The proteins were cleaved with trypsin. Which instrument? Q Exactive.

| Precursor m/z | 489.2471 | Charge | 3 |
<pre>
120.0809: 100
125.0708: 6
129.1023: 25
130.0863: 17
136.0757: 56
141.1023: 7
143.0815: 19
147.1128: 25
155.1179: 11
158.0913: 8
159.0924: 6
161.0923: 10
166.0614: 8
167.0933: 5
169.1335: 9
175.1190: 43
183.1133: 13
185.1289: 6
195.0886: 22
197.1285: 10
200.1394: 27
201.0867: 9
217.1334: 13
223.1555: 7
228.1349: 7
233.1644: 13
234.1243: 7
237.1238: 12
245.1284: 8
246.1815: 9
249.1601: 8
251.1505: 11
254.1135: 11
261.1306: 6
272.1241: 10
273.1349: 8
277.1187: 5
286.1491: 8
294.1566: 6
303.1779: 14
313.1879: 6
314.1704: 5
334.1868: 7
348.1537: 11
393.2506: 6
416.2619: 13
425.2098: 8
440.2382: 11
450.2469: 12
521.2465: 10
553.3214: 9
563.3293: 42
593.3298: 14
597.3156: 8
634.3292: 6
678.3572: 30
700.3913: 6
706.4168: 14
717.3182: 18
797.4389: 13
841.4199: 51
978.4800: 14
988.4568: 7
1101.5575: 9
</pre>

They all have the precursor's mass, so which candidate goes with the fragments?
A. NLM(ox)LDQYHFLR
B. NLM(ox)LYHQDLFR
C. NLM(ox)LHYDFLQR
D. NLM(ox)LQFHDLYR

NLM(ox)LHYDFLQR (C). Ion types: b and y; matched: 3 for A, 4 for B, 8 for C and 3 for D.

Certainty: very high, 99%
Fragment matches: 175.1190 = y1+, 303.1779 = y2+, 416.2619 = y3+, 563.3293 = y4+, 678.3572 = y5+, 841.4199 = y6+, 978.4800 = y7+, 228.1349 = b2+, 158.0913 = y1-NH3+, 286.1491 = y2-NH3+, 200.1394 = a2+, 223.1555 = int. LH-CO, 251.1505 = int. LH, 120.0809 = imm F, 136.0757 = imm Y